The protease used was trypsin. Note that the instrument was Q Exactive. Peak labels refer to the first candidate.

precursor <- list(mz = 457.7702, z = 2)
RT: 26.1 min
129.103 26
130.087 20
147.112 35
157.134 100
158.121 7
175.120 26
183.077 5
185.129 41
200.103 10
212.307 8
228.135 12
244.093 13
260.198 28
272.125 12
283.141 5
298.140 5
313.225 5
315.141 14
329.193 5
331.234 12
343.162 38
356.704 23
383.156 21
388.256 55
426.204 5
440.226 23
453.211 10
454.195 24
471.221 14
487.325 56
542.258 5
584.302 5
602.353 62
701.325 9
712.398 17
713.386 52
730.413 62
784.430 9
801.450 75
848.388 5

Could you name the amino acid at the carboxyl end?
That is lysine (K).

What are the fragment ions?
y1 +K at 147.112, y2 +I at 260.198, y3 +A at 331.234, y4 +G at 388.256, y5 +V at 487.325, y6 +D at 602.353, y7 +Q at 730.413, y8 +A at 801.450, b2 +LA at 185.129, b6 at 584.302, y1-H2O at 129.103, y1-NH3 at 130.087, y3-H2O at 313.225, y7-H2O at 712.398, y7-NH3 at 713.386, y7-H2O(2+) at 356.704, y8-NH3 at 784.430, a2 at 157.134, int. AQ at 200.103, int. VGA at 228.135, int. QD at 244.093, int. DVG at 272.125, int. QDV at 343.162

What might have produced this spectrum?
LAQDVGAIK
Confidence in the match: 99%

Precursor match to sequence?
Theory gives m/z 457.7689; the error is then +2.8 ppm.

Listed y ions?
y1, y2, y3, y4, y5, y6, y7 and y8.

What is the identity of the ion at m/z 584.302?
The peak at m/z 584.302 is assigned to b6, which represents the first 6 residues (LAQDVG), charge 1+.